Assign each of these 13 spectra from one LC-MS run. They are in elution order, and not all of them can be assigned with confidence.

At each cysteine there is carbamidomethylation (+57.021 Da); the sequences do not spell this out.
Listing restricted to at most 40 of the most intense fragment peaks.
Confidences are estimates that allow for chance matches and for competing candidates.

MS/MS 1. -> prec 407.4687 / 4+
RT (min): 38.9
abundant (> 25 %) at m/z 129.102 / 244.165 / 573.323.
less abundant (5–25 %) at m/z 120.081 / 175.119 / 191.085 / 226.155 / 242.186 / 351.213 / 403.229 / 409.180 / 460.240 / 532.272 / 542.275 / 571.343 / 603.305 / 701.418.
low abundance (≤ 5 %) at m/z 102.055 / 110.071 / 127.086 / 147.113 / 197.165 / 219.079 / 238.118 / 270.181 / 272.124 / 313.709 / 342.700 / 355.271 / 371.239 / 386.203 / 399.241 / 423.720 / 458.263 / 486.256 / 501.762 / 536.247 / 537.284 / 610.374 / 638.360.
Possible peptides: none found

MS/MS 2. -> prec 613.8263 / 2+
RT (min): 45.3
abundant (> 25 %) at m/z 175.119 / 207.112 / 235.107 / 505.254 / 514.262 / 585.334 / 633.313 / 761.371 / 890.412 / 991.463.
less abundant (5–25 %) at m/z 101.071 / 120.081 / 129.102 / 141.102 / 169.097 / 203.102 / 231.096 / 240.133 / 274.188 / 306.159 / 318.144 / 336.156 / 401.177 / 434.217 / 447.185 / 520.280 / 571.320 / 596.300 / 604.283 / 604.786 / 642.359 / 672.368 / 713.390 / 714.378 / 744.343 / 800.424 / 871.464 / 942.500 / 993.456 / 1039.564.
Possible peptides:
#1 GRLGEPEEIAR, 40%
#2 GGARSRAGSPPGR picked at isotope +1, 10%
The evidence is split between these peptides.
Identified fragments (top candidate): {"y1": 175.12, "y6": 714.38}

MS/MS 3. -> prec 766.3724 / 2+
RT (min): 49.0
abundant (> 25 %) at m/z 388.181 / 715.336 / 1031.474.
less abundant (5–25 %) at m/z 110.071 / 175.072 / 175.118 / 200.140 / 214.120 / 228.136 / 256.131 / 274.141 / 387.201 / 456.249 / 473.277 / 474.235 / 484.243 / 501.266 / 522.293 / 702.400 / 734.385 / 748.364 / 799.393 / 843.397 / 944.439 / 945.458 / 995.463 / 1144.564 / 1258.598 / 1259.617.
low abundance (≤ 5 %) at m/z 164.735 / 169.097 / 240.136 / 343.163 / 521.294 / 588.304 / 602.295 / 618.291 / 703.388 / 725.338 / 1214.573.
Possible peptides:
#1 SSVNISTQPGSSPDR, 99%
Matched intensity: 79%; Residues the ladder does not order: G10-S11, P13-D14
Identified fragments: {"b2": 175.07, "y1": 175.12, "int(NI-CO)": 200.14, "int(VN)": 214.12, "int(NI)": 228.14, "b3-H2O": 256.13, "b3": 274.14, "y3": 387.20, "b4": 388.18, "y4": 474.24, "b5-NH3": 484.24, "b5": 501.27, "b6": 588.30, "y6": 618.29, "y7": 715.34, "b8-H2O": 799.39, "y8": 843.40, "y9": 944.44, "y10": 1031.47, "y11": 1144.56, "y12": 1258.60}

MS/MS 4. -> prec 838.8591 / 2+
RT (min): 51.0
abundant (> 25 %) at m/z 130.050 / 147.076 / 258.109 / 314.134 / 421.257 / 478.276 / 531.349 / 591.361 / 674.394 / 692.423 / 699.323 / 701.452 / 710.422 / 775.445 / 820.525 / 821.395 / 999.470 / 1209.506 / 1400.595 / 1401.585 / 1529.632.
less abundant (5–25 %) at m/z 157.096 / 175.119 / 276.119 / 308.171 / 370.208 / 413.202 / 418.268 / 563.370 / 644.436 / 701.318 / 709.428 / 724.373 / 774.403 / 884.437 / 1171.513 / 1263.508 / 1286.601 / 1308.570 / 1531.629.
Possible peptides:
#1 SPEVSRDLDGDNDEQ picked at isotope +1, 99%
Matched intensity: 30%; Residues the ladder does not order: S1-E3, S5-L8, G10-D11, N12-D13
Identified fragments: {"y1-NH3": 130.05, "y1": 147.08, "a2": 157.10, "y2-H2O": 258.11, "y2": 276.12, "b3": 314.13, "b4": 413.20, "b8": 884.44, "b9": 999.47, "b11": 1171.51, "y11": 1263.51, "b13": 1400.60, "b14": 1529.63}

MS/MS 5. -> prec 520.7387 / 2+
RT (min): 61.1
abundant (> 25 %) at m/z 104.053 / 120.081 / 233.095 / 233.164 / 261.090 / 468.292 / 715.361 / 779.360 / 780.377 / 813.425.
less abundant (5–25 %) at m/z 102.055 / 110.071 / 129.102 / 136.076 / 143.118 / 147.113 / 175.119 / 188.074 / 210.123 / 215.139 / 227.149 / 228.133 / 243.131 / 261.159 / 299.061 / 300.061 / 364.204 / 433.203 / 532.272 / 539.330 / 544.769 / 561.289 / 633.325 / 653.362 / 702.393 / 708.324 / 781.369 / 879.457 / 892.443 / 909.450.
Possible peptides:
#1 MEFTVNN[Deamidated]GK, 75%
#2 MEFTVN[Deamidated]NGK, 15%
The doubt is over which residue is modified.
Identified fragments (top candidate): {"immonium E": 102.06, "immonium M": 104.05, "immonium F": 120.08, "y1-H2O": 129.10, "y1": 147.11, "a2": 233.10, "b2": 261.09, "y4": 433.20, "y5": 532.27, "y6": 633.33}

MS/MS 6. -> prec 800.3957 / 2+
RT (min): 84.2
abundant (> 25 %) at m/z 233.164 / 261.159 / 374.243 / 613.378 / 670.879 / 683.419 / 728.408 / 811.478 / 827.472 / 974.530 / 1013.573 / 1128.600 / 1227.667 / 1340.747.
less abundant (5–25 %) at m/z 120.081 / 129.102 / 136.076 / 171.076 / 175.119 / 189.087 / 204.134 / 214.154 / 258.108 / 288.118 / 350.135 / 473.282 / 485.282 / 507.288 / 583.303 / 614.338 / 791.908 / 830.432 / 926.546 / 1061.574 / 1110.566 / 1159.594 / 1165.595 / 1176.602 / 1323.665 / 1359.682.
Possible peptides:
#1 STSFDSYQPIGLQR picked at isotope +1, 99%
Matched intensity: 31%; Residues the ladder does not order: S1-T2, S6-Y7, P9-I10, G11-Q13
Identified fragments: {"immonium F": 120.08, "immonium Y": 136.08, "b2-H2O": 171.08, "y1": 175.12, "b2": 189.09, "b3-H2O": 258.11, "int(SFD)": 350.14, "y4": 473.28, "y6": 683.42, "y7": 811.48, "y9": 1061.57, "y10": 1176.60, "y11": 1323.67}

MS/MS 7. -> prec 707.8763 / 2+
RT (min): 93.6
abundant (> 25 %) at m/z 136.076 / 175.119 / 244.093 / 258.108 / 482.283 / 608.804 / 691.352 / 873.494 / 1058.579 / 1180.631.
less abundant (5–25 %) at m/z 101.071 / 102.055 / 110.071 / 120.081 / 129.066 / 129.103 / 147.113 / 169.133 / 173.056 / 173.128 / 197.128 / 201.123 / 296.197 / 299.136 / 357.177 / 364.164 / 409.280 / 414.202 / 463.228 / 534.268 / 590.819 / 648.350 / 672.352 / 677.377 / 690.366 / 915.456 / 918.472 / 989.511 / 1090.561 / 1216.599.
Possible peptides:
#1 N[Deamidated]GALGQPVFINAGR, 98%
Matched intensity: 31%; Residues the ladder does not order: N1-G2, P7-V8, F9-G13
Identified fragments: {"immonium Q": 101.07, "immonium F": 120.08, "b2": 173.06, "y1": 175.12, "b3": 244.09, "b4": 357.18, "b5": 414.20, "y6": 677.38, "y8": 873.49, "y10": 1058.58}

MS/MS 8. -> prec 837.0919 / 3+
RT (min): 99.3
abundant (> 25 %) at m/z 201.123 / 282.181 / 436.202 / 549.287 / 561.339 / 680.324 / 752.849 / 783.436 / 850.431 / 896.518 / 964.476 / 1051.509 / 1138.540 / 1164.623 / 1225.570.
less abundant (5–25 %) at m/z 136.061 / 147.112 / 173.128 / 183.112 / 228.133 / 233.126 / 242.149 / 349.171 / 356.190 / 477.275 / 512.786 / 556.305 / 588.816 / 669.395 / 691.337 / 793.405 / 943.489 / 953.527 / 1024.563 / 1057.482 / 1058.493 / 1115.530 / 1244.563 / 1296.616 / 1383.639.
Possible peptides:
#1 VTVQQLNIGATSASSSNGLMLSSDK picked at isotope +1, 99%
Matched intensity: 67%; Residues the ladder does not order: V1-T2, V3-Q5, S23-D24
Identified fragments: {"y1": 147.11, "a2": 173.13, "b2-H2O": 183.11, "b2": 201.12, "int(VQ)": 228.13, "int(QL)": 242.15, "b3-H2O": 282.18, "y3": 349.17, "int(VQQ)": 356.19, "y4": 436.20, "y5": 549.29, "b5": 556.31, "b6": 669.40, "y6": 680.32, "b7": 783.44, "y7": 793.41, "y8": 850.43, "b8": 896.52, "b9": 953.53, "y9": 964.48, "b10": 1024.56, "y10": 1051.51, "y11": 1138.54, "y12": 1225.57, "y13": 1296.62, "y14": 1383.64}

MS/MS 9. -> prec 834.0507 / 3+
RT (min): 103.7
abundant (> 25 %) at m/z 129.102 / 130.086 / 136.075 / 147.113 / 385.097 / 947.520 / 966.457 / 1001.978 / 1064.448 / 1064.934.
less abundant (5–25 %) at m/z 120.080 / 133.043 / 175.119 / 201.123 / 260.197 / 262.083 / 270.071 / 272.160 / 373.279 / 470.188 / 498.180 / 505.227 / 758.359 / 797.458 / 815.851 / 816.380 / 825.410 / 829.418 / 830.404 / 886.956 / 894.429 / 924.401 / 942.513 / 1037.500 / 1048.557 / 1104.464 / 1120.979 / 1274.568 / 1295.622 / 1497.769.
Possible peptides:
#1 DN[Ammonia-loss]GDIACDHYNRLEQDLDLIK, 40%
Identified fragments: {"y1-H2O": 129.10, "y1-NH3": 130.09, "immonium C(cam)": 133.04, "immonium Y": 136.08, "y1": 147.11, "y2": 260.20, "b3": 270.07, "y3": 373.28, "b4": 385.10, "a5": 470.19, "b5": 498.18, "y15(2+)": 966.46, "y16(2+)": 1001.98, "b18(2+)": 1064.45, "b19(2+)": 1120.98}

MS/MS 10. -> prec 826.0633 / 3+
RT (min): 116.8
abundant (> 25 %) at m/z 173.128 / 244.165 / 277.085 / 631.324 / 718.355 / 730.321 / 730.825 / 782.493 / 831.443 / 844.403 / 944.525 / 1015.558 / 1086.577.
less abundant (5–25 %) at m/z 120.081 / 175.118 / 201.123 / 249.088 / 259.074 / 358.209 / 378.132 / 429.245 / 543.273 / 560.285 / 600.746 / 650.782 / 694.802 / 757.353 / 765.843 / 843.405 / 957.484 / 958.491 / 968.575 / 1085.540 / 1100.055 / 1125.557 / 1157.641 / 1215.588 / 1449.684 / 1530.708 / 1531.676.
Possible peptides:
#1 M[Oxidation]ETSDLADHTTVAAALLSAMANPK picked at isotope +2, 90%
Matched intensity: 65%; Residues the ladder does not order: M1-E2, S4-V12, P23-K24
Identified fragments: {"int(TV-CO)": 173.13, "int(TV)": 201.12, "y2": 244.17, "a2": 249.09, "b2-H2O": 259.07, "b2": 277.09, "y3": 358.21, "b3": 378.13, "y4": 429.25, "y5": 560.29, "b11-H2O(2+)": 600.75, "y6": 631.32, "b13(2+)": 694.80, "y7": 718.36, "b14(2+)": 730.32, "b14(2+) isotope": 730.83, "b15(2+)": 765.84, "y8": 831.44, "y9": 944.53, "y10": 1015.56, "y12": 1157.64}

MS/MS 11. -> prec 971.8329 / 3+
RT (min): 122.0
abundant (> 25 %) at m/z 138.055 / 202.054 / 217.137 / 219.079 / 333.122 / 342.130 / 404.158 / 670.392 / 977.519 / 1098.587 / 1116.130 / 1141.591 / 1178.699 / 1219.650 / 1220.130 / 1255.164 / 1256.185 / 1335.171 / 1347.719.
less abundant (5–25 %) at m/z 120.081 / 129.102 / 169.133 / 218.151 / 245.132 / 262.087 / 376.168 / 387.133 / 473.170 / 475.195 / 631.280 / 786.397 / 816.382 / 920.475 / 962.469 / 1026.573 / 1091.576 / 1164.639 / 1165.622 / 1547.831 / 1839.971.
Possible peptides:
#1 AM[Oxidation]NAAGVTEVIYEGINVGDKDFSALIAK picked at isotope +1, 65%
#2 SMNAAGVTEVIYEGINVGDKDFSALIAK picked at isotope +1, 25%
The evidence is split between these peptides.
Identified fragments (top candidate): {"immonium F": 120.08, "y1-H2O": 129.10, "y2": 218.15, "b2": 219.08, "int(M[Oxidation]N)": 262.09, "b3": 333.12, "b4-NH3": 387.13, "b4": 404.16, "b5": 475.20, "b7": 631.28, "y17(2+)": 920.48, "y19(2+)": 1026.57, "y21(2+)": 1141.59, "y11": 1164.64, "y23(2+)": 1219.65, "y24(2+)": 1255.16, "y26(2+)": 1347.72, "y15": 1547.83, "y17": 1839.97}

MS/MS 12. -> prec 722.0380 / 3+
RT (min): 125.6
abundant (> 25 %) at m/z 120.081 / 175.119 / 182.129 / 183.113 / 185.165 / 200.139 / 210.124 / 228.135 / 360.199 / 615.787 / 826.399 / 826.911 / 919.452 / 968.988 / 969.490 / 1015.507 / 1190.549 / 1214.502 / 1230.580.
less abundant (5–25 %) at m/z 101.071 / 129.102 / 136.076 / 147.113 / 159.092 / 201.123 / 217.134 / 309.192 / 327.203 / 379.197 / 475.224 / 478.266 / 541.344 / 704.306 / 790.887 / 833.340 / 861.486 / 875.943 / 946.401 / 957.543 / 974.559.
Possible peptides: not identified

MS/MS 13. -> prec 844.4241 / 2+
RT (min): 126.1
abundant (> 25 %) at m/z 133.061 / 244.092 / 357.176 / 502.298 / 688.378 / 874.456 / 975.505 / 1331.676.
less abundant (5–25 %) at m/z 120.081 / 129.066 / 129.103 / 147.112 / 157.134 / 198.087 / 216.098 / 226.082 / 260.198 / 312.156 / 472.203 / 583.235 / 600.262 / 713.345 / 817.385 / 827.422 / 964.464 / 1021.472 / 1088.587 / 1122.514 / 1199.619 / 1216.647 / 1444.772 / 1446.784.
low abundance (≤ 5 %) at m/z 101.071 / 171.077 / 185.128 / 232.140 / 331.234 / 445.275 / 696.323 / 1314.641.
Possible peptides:
#1 N[Deamidated]QLDQLTWWGNALK, 80%
#2 NQ[Deamidated]LDQLTWWGNALK, 15%
The doubt is over which residue is modified.
Identified fragments (top candidate): {"immonium Q": 101.07, "y1-H2O": 129.10, "y1": 147.11, "int(AL-CO)": 157.13, "int(AL)": 185.13, "a2": 216.10, "b2-H2O": 226.08, "b2": 244.09, "y2": 260.20, "y3": 331.23, "b3": 357.18, "y4": 445.28, "b4": 472.20, "y5": 502.30, "b5-NH3": 583.24, "b5": 600.26, "y6": 688.38, "b6-NH3": 696.32, "b6": 713.35, "y7": 874.46, "y8": 975.51, "y9": 1088.59, "y10-NH3": 1199.62, "y10": 1216.65, "y11-NH3": 1314.64, "y11": 1331.68}

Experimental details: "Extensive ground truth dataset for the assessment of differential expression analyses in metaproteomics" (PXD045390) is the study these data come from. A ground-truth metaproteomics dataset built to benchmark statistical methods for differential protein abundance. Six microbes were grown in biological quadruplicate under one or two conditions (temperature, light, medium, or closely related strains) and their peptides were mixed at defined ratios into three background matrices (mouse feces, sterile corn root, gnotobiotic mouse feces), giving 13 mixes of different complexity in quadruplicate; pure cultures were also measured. The protein sample was treated with trypsin for digestion. Acquisition: HCD on Orbitrap Exploris 480.